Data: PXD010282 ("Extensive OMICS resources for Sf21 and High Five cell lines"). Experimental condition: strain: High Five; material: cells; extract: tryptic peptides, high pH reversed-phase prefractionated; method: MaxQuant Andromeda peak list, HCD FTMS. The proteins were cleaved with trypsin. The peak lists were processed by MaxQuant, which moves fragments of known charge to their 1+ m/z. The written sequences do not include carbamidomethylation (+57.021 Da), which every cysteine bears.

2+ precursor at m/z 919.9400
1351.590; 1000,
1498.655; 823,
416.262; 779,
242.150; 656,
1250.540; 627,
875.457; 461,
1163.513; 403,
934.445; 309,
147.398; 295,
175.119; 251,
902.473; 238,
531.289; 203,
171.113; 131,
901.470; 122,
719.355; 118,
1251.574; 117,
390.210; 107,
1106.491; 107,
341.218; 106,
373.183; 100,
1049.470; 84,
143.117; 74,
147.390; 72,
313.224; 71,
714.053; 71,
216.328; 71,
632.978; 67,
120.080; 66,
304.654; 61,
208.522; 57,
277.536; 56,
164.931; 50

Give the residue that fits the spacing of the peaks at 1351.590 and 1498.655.
The gap equals 147.065 and corresponds to phenylalanine (F), which has a residue mass of 147.068.

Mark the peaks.
y1+ 175.12
y4+ 416.26
y5+ 531.29
y7+ 719.36
y9+ 934.45
y10+ 1049.47
y11+ 1106.49
y12+ 1163.51
y13+ 1250.54
y14+ 1351.59
y15+ 1498.66
b2+ 171.11
b3+ 242.15
b4+ 341.22
a2+ 143.12
a4+ 313.22
immonium F 120.08

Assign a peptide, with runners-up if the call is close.
GLAVFTSGGDSQGMN[Deamidated]AAVR
How sure: confident, 99%

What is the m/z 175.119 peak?
The signal at m/z 175.119 corresponds to y1+, namely the last residue (R), charge 1+.

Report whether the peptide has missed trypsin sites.
Missed sites: 0.